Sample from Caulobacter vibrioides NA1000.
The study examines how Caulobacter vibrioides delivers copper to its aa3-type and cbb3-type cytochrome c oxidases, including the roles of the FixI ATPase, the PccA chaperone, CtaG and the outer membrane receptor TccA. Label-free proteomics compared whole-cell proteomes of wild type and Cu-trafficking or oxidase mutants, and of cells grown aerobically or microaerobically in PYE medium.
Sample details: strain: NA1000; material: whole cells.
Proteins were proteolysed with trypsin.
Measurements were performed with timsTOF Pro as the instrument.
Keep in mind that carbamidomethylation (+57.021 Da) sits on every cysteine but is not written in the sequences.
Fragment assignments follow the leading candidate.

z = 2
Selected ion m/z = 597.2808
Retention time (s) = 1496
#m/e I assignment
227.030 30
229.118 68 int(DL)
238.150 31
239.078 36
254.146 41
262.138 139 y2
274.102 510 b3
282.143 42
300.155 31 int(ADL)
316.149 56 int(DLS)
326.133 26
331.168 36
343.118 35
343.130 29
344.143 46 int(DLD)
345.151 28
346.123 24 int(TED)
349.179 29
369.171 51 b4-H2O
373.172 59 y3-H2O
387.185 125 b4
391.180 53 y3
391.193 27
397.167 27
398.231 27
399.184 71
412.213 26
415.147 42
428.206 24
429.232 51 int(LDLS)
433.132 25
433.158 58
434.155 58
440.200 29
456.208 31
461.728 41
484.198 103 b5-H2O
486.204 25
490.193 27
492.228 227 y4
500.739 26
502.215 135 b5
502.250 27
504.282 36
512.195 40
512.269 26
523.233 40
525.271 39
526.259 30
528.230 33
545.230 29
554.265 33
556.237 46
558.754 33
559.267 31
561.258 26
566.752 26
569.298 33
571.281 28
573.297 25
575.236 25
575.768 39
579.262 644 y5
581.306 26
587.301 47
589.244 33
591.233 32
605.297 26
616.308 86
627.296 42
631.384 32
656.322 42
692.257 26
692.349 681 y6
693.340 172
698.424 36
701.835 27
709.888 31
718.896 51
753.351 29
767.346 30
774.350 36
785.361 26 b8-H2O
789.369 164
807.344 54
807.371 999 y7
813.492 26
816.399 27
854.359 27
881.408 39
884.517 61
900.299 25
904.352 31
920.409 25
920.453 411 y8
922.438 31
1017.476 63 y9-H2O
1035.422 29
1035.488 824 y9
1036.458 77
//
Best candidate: SADLDLSTEDK
Estimated confidence: 99%
Close rivals: none close
Mods: none
Theoretical neutral mass: 1192.5459 Da
Precursor error: +0.9 ppm
Bond coverage: 8 of 10
Protein match: Nucleoside permease nupC (CCNA_02171, A0A0H3C8D8)
Order not shown by the fragments: S1-A2, D10-K11